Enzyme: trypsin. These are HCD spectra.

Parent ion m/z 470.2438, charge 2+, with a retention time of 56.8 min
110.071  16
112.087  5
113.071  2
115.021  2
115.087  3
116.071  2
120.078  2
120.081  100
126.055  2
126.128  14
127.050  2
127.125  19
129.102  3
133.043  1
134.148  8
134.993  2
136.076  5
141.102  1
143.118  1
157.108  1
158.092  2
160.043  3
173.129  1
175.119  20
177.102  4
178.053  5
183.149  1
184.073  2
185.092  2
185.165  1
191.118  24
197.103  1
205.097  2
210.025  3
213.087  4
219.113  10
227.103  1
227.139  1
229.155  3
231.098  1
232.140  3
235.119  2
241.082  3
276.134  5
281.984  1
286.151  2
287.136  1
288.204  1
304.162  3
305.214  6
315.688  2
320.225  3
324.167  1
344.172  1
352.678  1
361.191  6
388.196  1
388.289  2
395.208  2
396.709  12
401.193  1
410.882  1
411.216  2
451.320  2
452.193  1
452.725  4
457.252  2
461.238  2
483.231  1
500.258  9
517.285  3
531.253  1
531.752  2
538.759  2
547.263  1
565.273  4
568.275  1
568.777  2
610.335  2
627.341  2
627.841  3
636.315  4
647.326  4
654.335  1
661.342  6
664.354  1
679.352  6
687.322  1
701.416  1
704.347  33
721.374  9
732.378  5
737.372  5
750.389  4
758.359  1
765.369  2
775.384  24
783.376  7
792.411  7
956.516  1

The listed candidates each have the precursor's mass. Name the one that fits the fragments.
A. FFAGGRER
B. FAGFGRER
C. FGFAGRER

B. Matched b and y ion counts: 7 for A, 11 for B and 8 for C.

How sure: 99%
Explained peaks:
m/z 112.087: imm. R-NH3
m/z 120.081: imm. F
m/z 157.108: y1-H2O
m/z 158.092: y1-NH3
m/z 175.119: y1
m/z 177.102: int GF-CO
m/z 191.118: a2
m/z 205.097: int GF
m/z 219.113: b2
m/z 276.134: b3
m/z 286.151: y2-H2O
m/z 287.136: y2-NH3
m/z 304.162: y2
m/z 324.167: y5-NH3^2+
m/z 352.678: y6-NH3^2+
m/z 361.191: y6^2+
m/z 388.196: y7-NH3^2+
m/z 396.709: y7^2+
m/z 461.238: p-H2O^2+
m/z 500.258: y4-NH3
m/z 517.285: y4
m/z 647.326: y5-NH3
m/z 664.354: y5
m/z 704.347: y6-NH3
m/z 721.374: y6
m/z 737.372: a7
m/z 765.369: b7
m/z 775.384: y7-NH3
m/z 792.411: y7